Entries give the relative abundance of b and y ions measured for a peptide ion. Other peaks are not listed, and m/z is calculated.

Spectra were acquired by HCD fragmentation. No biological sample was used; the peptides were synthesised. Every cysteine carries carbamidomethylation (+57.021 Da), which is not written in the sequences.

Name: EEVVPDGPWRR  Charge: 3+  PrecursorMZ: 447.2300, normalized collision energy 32
175.119 : 73 = y1
259.092 : 42 = b2
336.190 : 999 = y5 2+
358.161 : 8 = b3
393.704 : 38 = y6 2+
442.230 : 668 = y7 2+
491.764 : 152 = y8 2+
541.299 : 122 = y9 2+
605.820 : 10 = y10 2+
671.374 : 20 = y5
786.401 : 5 = y6
883.453 : 6 = y7

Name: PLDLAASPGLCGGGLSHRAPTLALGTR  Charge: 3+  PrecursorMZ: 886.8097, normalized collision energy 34
175.119 : 149 = y1
211.144 : 184 = b2
276.167 : 17 = y2
326.171 : 999 = b3
333.188 : 33 = y3
439.255 : 195 = b4
510.292 : 126 = b5
517.309 : 23 = y5
581.329 : 32 = b6
596.849 : 17 = y11 2+
640.365 : 15 = y12 2+
668.361 : 28 = b7
753.929 : 21 = y15 2+
782.439 : 37 = y16 2+
828.494 : 64 = y8
862.455 : 47 = y17 2+
899.531 : 70 = y9
918.997 : 20 = y18 2+
947.507 : 42 = y19 2+
996.034 : 342 = y20 2+
1039.550 : 189 = y21 2+
1075.068 : 170 = y22 2+
1110.587 : 148 = y23 2+
1167.129 : 41 = y24 2+
1224.642 : 47 = y25 2+

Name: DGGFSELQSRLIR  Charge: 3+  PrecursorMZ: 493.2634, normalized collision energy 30
173.056 : 106 = b2
175.119 : 39 = y1
230.077 : 102 = b3
288.203 : 4 = y2
322.714 : 10 = y5 2+
377.146 : 9 = b4
386.743 : 29 = y6 2+
401.287 : 7 = y3
443.285 : 122 = y7 2+
464.178 : 2 = b5
507.806 : 170 = y8 2+
551.322 : 999 = y9 2+
624.857 : 252 = y10 2+
653.367 : 296 = y11 2+
681.878 : 52 = y12 2+

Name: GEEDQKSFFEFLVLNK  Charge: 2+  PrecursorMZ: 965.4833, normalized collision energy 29
147.113 : 232 = y1
187.071 : 305 = b2
261.156 : 943 = y2
316.114 : 177 = b3
374.240 : 999 = y3
431.141 : 199 = b4
473.308 : 497 = y4
559.199 : 271 = b5
586.392 : 240 = y5
599.257 : 163 = b10 2+
672.791 : 299 = b11 2+
686.387 : 90 = y11 2+
687.294 : 154 = b6
729.333 : 175 = b12 2+
733.461 : 223 = y6
750.417 : 137 = y12 2+
774.326 : 202 = b7
778.867 : 56 = b13 2+
807.930 : 114 = y13 2+
835.409 : 16 = b14 2+
862.503 : 143 = y7
872.451 : 173 = y14 2+
921.395 : 135 = b8
1009.572 : 214 = y8
1068.463 : 133 = b9
1156.640 : 232 = y9
1197.506 : 223 = b10
1243.672 : 598 = y10
1344.574 : 242 = b11
1371.767 : 187 = y11
1457.658 : 197 = b12
1499.826 : 22 = y12
1556.727 : 195 = b13
1614.853 : 21 = y13
1669.811 : 61 = b14

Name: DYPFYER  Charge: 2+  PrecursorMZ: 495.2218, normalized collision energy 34
175.119 : 210 = y1
279.098 : 43 = b2
304.162 : 53 = y2
307.650 : 4 = y4 2+
356.177 : 495 = y5 2+
376.150 : 4 = b3
437.708 : 3 = y6 2+
467.225 : 514 = y3
523.219 : 2 = b4
614.293 : 793 = y4
711.346 : 999 = y5

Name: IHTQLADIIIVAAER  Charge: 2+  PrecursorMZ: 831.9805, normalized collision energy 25
251.150 : 961 = b2
352.198 : 210 = b3
446.236 : 159 = y4
658.388 : 182 = y6
771.472 : 228 = y7
775.438 : 420 = y14 2+
999.583 : 176 = y9
1005.573 : 205 = b9
1070.620 : 384 = y10
1118.657 : 148 = b10
1183.704 : 337 = y11
1311.763 : 143 = y12
1412.811 : 999 = y13

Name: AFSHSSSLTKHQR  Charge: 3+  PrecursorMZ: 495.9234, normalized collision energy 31
175.119 : 132 = y1
219.113 : 236 = b2
220.622 : 242 = y3 2+
284.669 : 69 = y4 2+
303.178 : 109 = y2
306.145 : 36 = b3
335.193 : 81 = y5 2+
435.251 : 50 = y7 2+
440.236 : 471 = y3
443.204 : 51 = b4
478.767 : 76 = y8 2+
522.283 : 522 = y9 2+
530.236 : 47 = b5
568.331 : 167 = y4
590.813 : 424 = y10 2+
592.296 : 36 = b11 2+
634.329 : 999 = y11 2+
669.379 : 183 = y5
704.300 : 47 = b7
707.863 : 87 = y12 2+
817.384 : 49 = b8
869.495 : 35 = y7
918.432 : 37 = b9
956.527 : 107 = y8
1043.559 : 122 = y9

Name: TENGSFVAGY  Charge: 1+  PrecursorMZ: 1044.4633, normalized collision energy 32
182.081 : 500 = y1
231.098 : 967 = b2
239.103 : 460 = y2
310.140 : 641 = y3
345.140 : 686 = b3
402.162 : 999 = b4
409.208 : 194 = y4
489.194 : 909 = b5
556.277 : 185 = y5
636.262 : 725 = b6
735.331 : 437 = b7
806.368 : 176 = b8

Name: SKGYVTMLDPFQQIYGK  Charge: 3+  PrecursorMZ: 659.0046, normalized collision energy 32
137.081 : 12 = b3 2+
147.113 : 150 = y1
204.134 : 368 = y2
216.134 : 111 = b2
273.156 : 24 = b3
304.674 : 15 = y5 2+
318.671 : 12 = b6 2+
367.198 : 478 = y3
368.703 : 15 = y6 2+
384.191 : 32 = b7 2+
436.219 : 79 = b4
440.733 : 14 = b8 2+
442.237 : 35 = y7 2+
480.282 : 217 = y4
490.764 : 999 = y8 2+
498.247 : 31 = b9 2+
535.287 : 232 = b5
546.773 : 14 = b10 2+
548.277 : 85 = y9 2+
608.340 : 275 = y5
620.308 : 12 = b11 2+
636.335 : 314 = b6
684.337 : 16 = b12 2+
736.399 : 418 = y6
748.366 : 33 = b13 2+
767.376 : 501 = b7
804.908 : 11 = b14 2+
880.460 : 143 = b8
883.467 : 318 = y7
980.520 : 711 = y8
995.487 : 405 = b9
1092.539 : 15 = b10
1095.547 : 226 = y9
1208.631 : 56 = y10
1239.608 : 24 = b11

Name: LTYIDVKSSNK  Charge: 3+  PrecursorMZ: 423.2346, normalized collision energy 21
131.081 : 15 = y2 2+
147.113 : 53 = y1
215.139 : 193 = b2
218.114 : 25 = y4 2+
331.695 : 284 = y6 2+
389.209 : 66 = y7 2+
435.220 : 42 = y4
445.751 : 123 = y8 2+
527.282 : 999 = y9 2+
563.315 : 30 = y5
577.806 : 703 = y10 2+
606.313 : 52 = b5
662.383 : 32 = y6
777.410 : 104 = y7
890.494 : 50 = y8